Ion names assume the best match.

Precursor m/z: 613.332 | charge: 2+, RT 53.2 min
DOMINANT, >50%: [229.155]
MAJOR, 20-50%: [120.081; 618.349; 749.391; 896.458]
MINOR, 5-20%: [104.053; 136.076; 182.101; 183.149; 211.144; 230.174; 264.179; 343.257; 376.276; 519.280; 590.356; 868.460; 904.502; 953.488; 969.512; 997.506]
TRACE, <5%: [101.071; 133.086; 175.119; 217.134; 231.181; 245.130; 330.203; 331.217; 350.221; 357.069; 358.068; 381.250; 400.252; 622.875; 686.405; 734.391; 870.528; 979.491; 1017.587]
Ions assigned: 229.155 [y2], 330.203 [y3], 331.217 [b1], 519.280 [b3], 618.349 [b4], 749.391 [b5], 896.458 [b6], 997.506 [b7], 211.144 [y2-H2O], 979.491 [b7-H2O], 590.356 [a4], 868.460 [a6], 969.512 [a7], 104.053 [immonium M], 120.081 [immonium F]
What it could be:
#1 [TMT6plex]-TMGVMFTPL, confident
Formula: C53[13C]4H93N10[15N]O14S2 | Monoisotopic mass: 1224.6449 Da | Residues the ladder does not order: M2-G3, P8-L9

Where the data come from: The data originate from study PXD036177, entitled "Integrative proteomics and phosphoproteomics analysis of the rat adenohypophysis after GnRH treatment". Sample species: Rattus norvegicus. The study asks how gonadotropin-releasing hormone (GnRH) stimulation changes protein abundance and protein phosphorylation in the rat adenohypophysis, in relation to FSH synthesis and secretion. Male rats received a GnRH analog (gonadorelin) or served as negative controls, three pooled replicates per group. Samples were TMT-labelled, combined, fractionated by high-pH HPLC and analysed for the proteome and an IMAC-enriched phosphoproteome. The sample: material: adenohypophysis; multiplexed conditions: negative control and GnRH (gonadorelin) treated. Peptides were produced with trypsin as the protease. Acquired on Q Exactive HF with HCD.